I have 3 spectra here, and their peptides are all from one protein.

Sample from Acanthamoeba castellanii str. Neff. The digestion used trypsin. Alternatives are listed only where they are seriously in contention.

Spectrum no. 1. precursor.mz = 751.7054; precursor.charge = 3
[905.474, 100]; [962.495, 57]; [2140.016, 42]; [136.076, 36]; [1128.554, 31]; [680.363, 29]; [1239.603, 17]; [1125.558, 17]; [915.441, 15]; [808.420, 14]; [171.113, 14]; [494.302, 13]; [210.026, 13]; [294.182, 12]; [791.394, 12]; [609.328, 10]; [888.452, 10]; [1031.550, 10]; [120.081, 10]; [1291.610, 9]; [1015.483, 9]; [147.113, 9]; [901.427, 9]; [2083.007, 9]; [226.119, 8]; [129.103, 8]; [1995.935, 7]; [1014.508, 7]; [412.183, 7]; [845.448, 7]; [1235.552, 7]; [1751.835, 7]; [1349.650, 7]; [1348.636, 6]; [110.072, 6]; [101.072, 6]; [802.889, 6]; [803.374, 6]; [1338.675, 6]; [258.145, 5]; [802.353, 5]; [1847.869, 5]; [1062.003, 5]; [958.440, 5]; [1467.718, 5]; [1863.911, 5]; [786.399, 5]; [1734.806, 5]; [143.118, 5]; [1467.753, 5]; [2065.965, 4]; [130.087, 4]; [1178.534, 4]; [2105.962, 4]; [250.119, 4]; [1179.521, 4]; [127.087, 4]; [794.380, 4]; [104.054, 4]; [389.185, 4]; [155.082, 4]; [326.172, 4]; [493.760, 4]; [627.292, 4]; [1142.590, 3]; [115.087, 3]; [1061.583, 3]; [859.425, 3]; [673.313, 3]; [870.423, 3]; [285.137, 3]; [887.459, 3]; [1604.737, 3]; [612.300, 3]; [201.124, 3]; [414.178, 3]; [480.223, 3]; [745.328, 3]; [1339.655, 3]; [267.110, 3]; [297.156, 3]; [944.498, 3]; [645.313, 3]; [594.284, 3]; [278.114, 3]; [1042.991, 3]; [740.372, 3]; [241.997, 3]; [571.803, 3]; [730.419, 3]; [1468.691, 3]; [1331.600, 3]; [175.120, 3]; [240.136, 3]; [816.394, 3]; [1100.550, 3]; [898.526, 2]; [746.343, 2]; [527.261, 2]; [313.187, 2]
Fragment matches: 147.113 = y1 +K | 294.182 = y2 +F | 494.302 = y4 +SL | 609.328 = y5 +D | 680.363 = y6 +A | 808.420 = y7 +Q | 905.474 = y8 +P | 962.495 = y9 +G | 1125.558 = y10 +Y | 1239.603 = y11 +N | 1338.675 = y12 +V | 1467.718 = y13 +E | 802.889 = y14 2+ +H | 1751.835 = y15 +F | 2083.007 = y18 +SML | 2140.016 = y19 +G | 171.113 = b2 +IG | 258.145 = b3 +S | 389.185 = b4 +M | 786.399 = b7 +LFH | 915.441 = b8 +E | 1014.508 = b9 +V | 1128.554 = b10 +N | 1291.610 = b11 +Y | 1348.636 = b12 +G | 129.103 = y1-H2O | 130.087 = y1-NH3 | 791.394 = y7-NH3 | 887.459 = y8-H2O | 888.452 = y8-NH3 | 794.380 = y14-NH3 2+ | 1734.806 = y15-NH3 | 2065.965 = y18-NH3 | 1062.003 = y19-NH3 2+ | 240.136 = b3-H2O | 1331.600 = b12-NH3 | 143.118 = a2 | 1100.550 = a10 | 127.087 = int GP-CO | 155.082 = int GP | 201.124 = int SL | 226.119 = int PQ | 250.119 = int NY-CO | 267.110 = int HE | 278.114 = int NY | 285.137 = int FH | 297.156 = int PQA | 412.183 = int PQAD | 414.178 = int FHE | 480.223 = int HEVN | 527.261 = int LFHE | 612.300 = int PQADSL | 101.072 = Imm-Q | 104.054 = Imm-M | 110.072 = Imm-H | 120.081 = Imm-F | 136.076 = Imm-Y | 1349.650 = b12 13C
Plausible peptides: {"IGSMLFHEVNYGPQADSLFK": 0.99}

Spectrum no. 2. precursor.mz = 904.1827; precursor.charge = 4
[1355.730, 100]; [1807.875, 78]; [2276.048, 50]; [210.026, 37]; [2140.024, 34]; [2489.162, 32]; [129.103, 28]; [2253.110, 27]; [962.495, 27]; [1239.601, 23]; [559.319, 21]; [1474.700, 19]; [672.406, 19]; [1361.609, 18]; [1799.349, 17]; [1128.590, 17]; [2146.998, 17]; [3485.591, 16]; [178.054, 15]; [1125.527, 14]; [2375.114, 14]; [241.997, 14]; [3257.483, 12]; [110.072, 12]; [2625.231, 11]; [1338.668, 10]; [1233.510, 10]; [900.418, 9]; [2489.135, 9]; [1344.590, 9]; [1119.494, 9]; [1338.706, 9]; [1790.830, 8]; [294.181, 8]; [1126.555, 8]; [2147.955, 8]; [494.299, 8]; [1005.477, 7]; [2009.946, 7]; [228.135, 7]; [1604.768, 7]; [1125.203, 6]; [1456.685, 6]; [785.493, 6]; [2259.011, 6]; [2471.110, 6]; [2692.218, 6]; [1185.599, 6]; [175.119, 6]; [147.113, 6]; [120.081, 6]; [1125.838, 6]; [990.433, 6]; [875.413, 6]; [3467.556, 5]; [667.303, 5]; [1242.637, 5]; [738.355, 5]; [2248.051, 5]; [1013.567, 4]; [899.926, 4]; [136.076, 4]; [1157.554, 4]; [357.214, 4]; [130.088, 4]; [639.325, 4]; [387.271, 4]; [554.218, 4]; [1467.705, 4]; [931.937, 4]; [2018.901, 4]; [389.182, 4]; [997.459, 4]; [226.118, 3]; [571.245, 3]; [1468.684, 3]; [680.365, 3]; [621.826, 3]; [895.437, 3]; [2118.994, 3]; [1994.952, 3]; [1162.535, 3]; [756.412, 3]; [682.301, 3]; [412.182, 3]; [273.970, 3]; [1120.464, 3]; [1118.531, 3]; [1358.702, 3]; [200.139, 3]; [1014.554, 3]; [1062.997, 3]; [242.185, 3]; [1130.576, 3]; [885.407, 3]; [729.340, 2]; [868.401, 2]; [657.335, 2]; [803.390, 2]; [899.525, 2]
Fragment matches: 147.113 = y1 +K | 294.181 = y2 +F | 494.299 = y4 +SL | 680.365 = y6 +AD | 962.495 = y9 +GPQ | 1239.601 = y11 +NY | 1338.668 = y12 +V | 1467.705 = y13 +E | 1604.768 = y14 +H | 2140.024 = y19 | 2253.110 = y20 +I | 3257.483 = y28 | 3485.591 = y30 +LD | 1162.535 = y30 3+ | 242.185 = b2 +KL | 357.214 = b3 +D | 738.355 = b6 +YSM | 875.413 = b7 +H | 990.433 = b8 +D | 1119.494 = b9 +E | 1233.510 = b10 +N | 1361.609 = b11 +K | 1474.700 = b12 +I | 931.937 = b16 2+ | 2009.946 = b17 +F | 1005.477 = b17 2+ | 2146.998 = b18 +H | 2276.048 = b19 +E | 2375.114 = b20 +V | 2489.162 = b21 +N | 3467.556 = b30 | 129.103 = y1-H2O | 130.088 = y1-NH3 | 1118.531 = y20-NH3 2+ | 1344.590 = b11-NH3 | 1456.685 = b12-H2O | 729.340 = b12-NH3 2+ | 2259.011 = b19-NH3 | 2471.110 = b21-H2O | 2692.218 = b23-NH3 | 2248.051 = a19 | 899.926 = precursor-NH3 4+ | 226.118 = int PQ | 412.182 = int PQAD | 110.072 = Imm-H | 120.081 = Imm-F | 136.076 = Imm-Y
Plausible peptides: {"KLDYSMHDENKIGSMLFHEVNYGPQADSLFK": 0.99}

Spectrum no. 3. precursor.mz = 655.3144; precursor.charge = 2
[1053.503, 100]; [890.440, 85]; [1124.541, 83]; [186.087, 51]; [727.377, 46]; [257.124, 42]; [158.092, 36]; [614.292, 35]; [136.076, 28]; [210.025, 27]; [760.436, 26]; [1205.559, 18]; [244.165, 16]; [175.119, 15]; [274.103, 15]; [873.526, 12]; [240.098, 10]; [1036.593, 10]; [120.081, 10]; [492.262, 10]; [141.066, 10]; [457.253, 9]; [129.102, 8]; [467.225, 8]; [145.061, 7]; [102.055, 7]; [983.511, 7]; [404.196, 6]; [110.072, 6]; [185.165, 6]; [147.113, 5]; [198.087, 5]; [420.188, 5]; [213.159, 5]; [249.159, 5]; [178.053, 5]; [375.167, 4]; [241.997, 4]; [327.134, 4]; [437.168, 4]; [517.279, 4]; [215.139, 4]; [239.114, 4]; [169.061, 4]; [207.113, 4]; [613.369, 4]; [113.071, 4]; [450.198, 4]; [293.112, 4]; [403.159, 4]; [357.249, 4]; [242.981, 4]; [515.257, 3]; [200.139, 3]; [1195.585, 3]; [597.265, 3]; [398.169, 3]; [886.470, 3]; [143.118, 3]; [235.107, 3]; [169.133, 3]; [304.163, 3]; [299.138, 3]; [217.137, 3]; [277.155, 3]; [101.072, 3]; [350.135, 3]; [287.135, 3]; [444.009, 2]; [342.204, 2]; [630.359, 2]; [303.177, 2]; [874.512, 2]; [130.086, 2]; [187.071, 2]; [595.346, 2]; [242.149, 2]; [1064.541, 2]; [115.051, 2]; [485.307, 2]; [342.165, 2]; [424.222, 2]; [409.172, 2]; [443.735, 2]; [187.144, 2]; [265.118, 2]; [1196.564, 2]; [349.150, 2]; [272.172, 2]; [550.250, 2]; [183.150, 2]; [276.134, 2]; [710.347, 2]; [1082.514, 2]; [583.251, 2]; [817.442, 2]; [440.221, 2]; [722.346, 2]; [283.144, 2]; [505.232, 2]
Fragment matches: 175.119 = y1 +R | 304.163 = y2 +E | 467.225 = y3 +Y | 614.292 = y4 +F | 727.377 = y5 +I | 890.440 = y6 +Y | 1053.503 = y7 +Y | 1124.541 = y8 +A | 1195.585 = y9 +A | 186.087 = b2 +NA | 257.124 = b3 +A | 420.188 = b4 +Y | 583.251 = b5 +Y | 287.135 = y2-NH3 | 450.198 = y3-NH3 | 597.265 = y4-NH3 | 710.347 = y5-NH3 | 169.061 = b2-NH3 | 239.114 = b3-H2O | 240.098 = b3-NH3 | 403.159 = b4-NH3 | 158.092 = a2 | 207.113 = int AY-CO | 235.107 = int AY | 249.159 = int YI-CO | 265.118 = int YE-CO | 277.155 = int YI | 293.112 = int YE | 299.138 = int YY-CO | 327.134 = int YY | 398.169 = int AYY | 424.222 = int YIF | 440.221 = int YYI | 102.055 = Imm-E | 120.081 = Imm-F | 136.076 = Imm-Y
Plausible peptides: {"NAAYYIFYER": 0.99}

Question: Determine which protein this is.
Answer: Uncharacterized protein (ACA1_355970, L8H9Y4).

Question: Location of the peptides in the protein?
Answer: NAAYYIFYER (89-98), KLDYSMHDENKIGSMLFHEVNYGPQADSLFK (166-196), IGSMLFHEVNYGPQADSLFK (177-196).

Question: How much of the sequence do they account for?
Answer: Coverage by residue: 41 of 229 (18%).